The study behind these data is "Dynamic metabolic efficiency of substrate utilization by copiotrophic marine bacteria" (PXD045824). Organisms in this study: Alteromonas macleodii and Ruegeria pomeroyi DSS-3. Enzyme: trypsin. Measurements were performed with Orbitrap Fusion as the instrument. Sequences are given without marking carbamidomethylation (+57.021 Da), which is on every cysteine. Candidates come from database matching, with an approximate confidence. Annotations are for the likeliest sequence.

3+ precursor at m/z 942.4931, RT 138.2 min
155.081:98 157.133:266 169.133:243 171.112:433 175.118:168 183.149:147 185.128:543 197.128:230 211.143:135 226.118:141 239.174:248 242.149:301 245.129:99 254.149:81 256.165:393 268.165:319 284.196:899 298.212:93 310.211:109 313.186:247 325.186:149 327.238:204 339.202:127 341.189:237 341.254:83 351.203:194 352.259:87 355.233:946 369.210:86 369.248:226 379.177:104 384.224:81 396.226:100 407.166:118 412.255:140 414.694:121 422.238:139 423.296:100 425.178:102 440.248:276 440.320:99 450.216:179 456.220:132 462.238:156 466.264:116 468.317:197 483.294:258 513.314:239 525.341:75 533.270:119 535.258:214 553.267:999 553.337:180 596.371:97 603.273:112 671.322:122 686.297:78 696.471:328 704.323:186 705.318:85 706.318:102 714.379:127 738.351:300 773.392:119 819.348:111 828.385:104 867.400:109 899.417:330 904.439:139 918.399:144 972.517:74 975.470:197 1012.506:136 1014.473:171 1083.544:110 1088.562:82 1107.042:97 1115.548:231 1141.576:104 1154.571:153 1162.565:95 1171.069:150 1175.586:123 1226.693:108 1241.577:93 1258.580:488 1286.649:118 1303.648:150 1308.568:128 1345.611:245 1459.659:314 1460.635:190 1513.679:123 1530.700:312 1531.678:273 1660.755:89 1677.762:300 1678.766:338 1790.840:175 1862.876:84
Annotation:
mz,ion
341.189,y3
456.220,y4
553.267,y5
738.351,y7
867.400,y8
1258.580,y11
1345.611,y12
1459.659,y13
1530.700,y14
1677.762,y15
1790.840,y16
1115.548,y21++
171.112,b2
284.196,b3
355.233,b4
468.317,b5
596.371,b6
1513.679,y14-NH3
1107.042,y21-NH3++
1171.069,y22-NH3++
327.238,a4
440.320,a5
256.165,internal-AIA
268.165,internal-PVA
298.212,internal-IAL
313.186,internal-ALQ
325.186,internal-QPV
339.202,internal-LQP
369.210,internal-PVAT
369.248,internal-AIAL
396.226,internal-QPVA
407.166,internal-PN(+0.98)GH
440.248,internal-PVATA
553.337,internal-PVATAL
706.318,internal-PFFEGQ
1678.766,y15 iso1
Top hit: VAIALQPVATALFANSPFFEGQPN(+0.98)GHK
Confidence: 98%
Not ruled out: -
Formula: C131H197N33O37 | Monoisotopic mass: 2824.4548 Da | Error: +0.9 ppm | Backbone bonds with an ion: 16 of 26 | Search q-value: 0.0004 | From protein: Glutamate--cysteine ligase (gshA, Q5LMD8) | Position in protein: 197-223 | Observed mass: 2824.457 Da